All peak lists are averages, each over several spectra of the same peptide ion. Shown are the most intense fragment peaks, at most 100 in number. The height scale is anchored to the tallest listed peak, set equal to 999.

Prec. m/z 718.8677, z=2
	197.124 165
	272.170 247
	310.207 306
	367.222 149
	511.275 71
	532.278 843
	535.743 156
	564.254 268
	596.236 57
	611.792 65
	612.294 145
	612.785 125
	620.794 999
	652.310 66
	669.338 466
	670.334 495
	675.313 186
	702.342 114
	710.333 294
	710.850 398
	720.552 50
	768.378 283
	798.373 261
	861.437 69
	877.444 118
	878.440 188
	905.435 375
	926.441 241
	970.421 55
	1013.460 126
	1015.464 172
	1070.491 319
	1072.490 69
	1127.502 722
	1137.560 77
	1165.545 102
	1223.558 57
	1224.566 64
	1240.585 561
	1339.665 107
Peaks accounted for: 272.170 y(2) +PR, 532.278 y(4) +PY, 669.338 y(5) +H, 798.373 y(6) +E, 926.441 y(7) +Q, 1013.460 y(8) +S, 1070.491 y(9) +G, 535.743 y(9)++, 1127.502 y(10) +G, 564.254 y(10)++, 1240.585 y(11) +L, 620.794 y(11)++, 1339.665 y(12) +V, 670.334 y(12)++, 197.124 b(2) +PV, 310.207 b(3) +L, 367.222 b(4) +G, 511.275 b(6) +GS, 768.378 b(8) +QE, 905.435 b(9) +H, 1165.545 b(11) +PY, 652.310 y(5)-NH3, 1223.558 y(11)-NH3, 611.792 y(11)-H2O++, 612.294 y(11)-NH3++, 877.444 a(9), 1137.560 a(11), 710.333 prec-NH3++, 612.785 y(11)-NH3++ iso1, 1224.566 y(11)-NH3 iso1
Proposed peptide: PVLGGSQEHPYPR
Match confidence: high, 99%
PTMs: none | Formula: C64H97N19O19 | Calculated mass: 1435.7208 Da | Matched intensity: 86% | Cleavages seen: 10 of 12 | Order not fixed by the main ion series: P10-Y11, P12-R13

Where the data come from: Source species: Zea mays. Fragmentation | CID.